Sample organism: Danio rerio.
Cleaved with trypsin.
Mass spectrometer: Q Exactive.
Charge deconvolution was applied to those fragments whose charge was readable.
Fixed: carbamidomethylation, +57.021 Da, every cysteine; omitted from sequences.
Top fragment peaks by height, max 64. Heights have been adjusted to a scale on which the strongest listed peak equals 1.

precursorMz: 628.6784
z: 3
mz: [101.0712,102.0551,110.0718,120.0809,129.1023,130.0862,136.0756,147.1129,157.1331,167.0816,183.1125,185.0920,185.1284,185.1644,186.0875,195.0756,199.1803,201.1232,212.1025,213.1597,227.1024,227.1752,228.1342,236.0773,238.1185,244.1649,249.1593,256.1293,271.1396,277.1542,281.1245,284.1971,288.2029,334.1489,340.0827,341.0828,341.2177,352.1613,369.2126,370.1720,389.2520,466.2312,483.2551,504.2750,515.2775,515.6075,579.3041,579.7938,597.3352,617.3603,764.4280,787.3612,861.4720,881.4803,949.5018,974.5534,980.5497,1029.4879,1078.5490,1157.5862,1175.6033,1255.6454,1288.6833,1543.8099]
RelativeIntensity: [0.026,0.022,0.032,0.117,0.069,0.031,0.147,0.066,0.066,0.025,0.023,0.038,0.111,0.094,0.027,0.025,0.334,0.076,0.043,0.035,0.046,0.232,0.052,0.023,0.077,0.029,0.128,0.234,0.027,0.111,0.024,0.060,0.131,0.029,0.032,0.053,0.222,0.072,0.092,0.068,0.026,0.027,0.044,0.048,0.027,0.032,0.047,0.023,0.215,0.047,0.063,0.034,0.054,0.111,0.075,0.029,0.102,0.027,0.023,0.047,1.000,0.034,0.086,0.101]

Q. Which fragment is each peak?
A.
m/z 147.1129: y1
m/z 389.2520: y3
m/z 504.2750: y4
m/z 617.3603: y5
m/z 764.4280: y6
m/z 949.5018: y8
m/z 1078.5490: y9
m/z 1175.6033: y10
m/z 1288.6833: y11
m/z 1543.8099: y14
m/z 515.2775: y14^3+
m/z 227.1752: b2
m/z 341.2177: b3
m/z 129.1023: y1-H2O
m/z 130.0862: y1-NH3
m/z 1157.5862: y10-H2O
m/z 579.7938: y10-NH3^2+
m/z 199.1803: a2
m/z 157.1331: int. AI-CO
m/z 167.0816: int. PS-H2O
m/z 185.0920: int. PS
m/z 185.1284: int. AI
m/z 186.0875: int. GQ
m/z 212.1025: int. NP
m/z 227.1024: int. PE
m/z 228.1342: int. LN
m/z 238.1185: int. PSA-H2O
m/z 256.1293: int. PSA
m/z 369.2126: int. PSAI
m/z 370.1720: int. NPSA
m/z 101.0712: immonium Q
m/z 102.0551: immonium E
m/z 120.0809: immonium F
m/z 515.6075: y14^3+ isotope

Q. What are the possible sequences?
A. {"ILNPSAIPEGQFIDNKK": "99%"}